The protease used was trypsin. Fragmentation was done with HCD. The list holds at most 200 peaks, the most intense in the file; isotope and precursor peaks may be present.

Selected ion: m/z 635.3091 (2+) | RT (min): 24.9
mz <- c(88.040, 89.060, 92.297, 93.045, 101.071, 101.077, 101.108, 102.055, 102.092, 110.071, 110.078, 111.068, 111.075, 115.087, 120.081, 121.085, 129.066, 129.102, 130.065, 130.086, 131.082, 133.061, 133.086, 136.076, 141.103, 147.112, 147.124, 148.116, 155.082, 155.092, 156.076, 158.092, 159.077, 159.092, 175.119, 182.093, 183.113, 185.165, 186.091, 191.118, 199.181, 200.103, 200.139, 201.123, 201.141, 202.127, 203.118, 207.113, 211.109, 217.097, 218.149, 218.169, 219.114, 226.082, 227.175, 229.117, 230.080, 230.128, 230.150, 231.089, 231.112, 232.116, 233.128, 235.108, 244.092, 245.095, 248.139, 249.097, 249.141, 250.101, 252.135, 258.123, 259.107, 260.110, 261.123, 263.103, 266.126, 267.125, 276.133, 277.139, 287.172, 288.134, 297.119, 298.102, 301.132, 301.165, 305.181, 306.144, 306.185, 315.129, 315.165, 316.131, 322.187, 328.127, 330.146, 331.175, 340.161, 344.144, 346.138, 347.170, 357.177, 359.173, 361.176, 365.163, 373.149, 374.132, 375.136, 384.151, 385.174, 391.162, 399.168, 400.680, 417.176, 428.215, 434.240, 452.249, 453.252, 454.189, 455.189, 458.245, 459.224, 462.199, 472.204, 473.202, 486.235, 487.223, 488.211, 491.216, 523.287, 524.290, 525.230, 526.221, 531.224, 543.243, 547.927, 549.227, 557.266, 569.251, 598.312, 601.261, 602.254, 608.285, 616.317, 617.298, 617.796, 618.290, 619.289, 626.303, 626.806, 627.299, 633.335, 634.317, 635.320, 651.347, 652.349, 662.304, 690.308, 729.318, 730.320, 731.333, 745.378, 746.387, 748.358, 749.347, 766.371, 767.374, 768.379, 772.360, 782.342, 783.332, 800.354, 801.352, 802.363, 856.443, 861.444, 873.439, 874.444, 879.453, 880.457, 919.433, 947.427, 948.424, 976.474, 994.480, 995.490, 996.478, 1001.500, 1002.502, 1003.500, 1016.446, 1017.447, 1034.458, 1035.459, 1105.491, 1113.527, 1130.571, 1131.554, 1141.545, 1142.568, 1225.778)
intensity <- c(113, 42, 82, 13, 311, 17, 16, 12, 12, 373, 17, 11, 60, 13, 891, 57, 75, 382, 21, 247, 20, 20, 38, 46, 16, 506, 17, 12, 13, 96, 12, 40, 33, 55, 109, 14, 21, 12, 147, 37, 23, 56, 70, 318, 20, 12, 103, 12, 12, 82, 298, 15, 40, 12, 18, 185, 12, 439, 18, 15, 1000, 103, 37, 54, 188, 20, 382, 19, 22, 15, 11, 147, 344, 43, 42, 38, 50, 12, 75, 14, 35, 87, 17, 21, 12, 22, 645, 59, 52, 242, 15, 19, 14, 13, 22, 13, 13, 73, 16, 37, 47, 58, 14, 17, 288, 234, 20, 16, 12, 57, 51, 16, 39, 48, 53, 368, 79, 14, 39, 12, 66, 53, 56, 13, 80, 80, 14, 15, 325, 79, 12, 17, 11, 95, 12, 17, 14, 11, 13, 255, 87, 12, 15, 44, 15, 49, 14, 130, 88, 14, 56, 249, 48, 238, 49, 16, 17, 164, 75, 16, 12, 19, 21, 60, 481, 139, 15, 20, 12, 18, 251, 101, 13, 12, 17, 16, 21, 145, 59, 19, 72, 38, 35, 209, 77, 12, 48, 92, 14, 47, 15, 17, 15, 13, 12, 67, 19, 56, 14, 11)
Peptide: QFDLDQAFSAK (very high)
PTMs: none
Precursor neutral mass: 1268.604 Da
Order not shown by the fragments: none
Labelled peaks: 88.040 is imm(D); 101.071 is a1; 101.108 is imm(K); 120.081 is imm(F); 121.085 is imm(F) 13C; 129.102 is y1-H2O; 130.086 is y1-NH3; 131.082 is int. SA-CO; 147.112 is y1; 148.116 is y1 13C; 159.077 is int. SA; 191.118 is int. AF-CO; 200.103 is int. QA; 200.139 is y2-H2O; 201.123 is y2-NH3; 201.141 is y2-H2O 13C; 202.127 is y2-NH3 13C; 207.113 is int. FS-CO; 217.097 is int. FS-H2O; 218.149 is y2; 219.114 is int. AF; 229.117 is int. DL; 235.108 is int. FS; 244.092 is int. DQ; 245.095 is int. DQ 13C; 248.139 is a2; 249.141 is a2 13C; 258.123 is b2-H2O; 259.107 is b2-NH3; 260.110 is b2-NH3 13C; 263.103 is int. FD; 276.133 is b2; 277.139 is b2 13C; 287.172 is y3-H2O; 288.134 is int. AFS-H2O; 305.181 is y3; 306.144 is int. AFS; 306.185 is y3 13C; 315.129 is int. DQA; 316.131 is int. DQA 13C; 344.144 is int. DLD; 347.170 is int. QAF; 357.177 is int. LDQ; 373.149 is b3-H2O; 374.132 is b3-NH3; 375.136 is b3-NH3 13C; 391.162 is b3; 428.215 is int. LDQA; 434.240 is y4-H2O; 452.249 is y4; 453.252 is y4 13C; 462.199 is int. DQAF; 472.204 is int. DLDQ; 486.235 is b4-H2O; 487.223 is b4-NH3; 523.287 is y5; 524.290 is y5 13C; 601.261 is b5-H2O; 626.303 is precursor-H2O²⁺; 626.806 is precursor-H2O²⁺ 13C; 633.335 is y6-H2O; 651.347 is y6; 652.349 is y6 13C; 729.318 is b6-H2O; 730.320 is b6-H2O 13C; 748.358 is y7-H2O; 749.347 is y7-NH3; 766.371 is y7; 767.374 is y7 13C; 768.379 is y7 13C2; 800.354 is b7-H2O; 801.352 is b7-H2O 13C; 802.363 is b7-H2O 13C2; 861.444 is y8-H2O; 879.453 is y8; 880.457 is y8 13C; 947.427 is b8-H2O; 948.424 is b8-H2O 13C; 976.474 is y9-H2O; 994.480 is y9; 995.490 is y9 13C; 1034.458 is b9-H2O; 1035.459 is b9-H2O 13C; 1105.491 is b10-H2O; 1141.545 is y10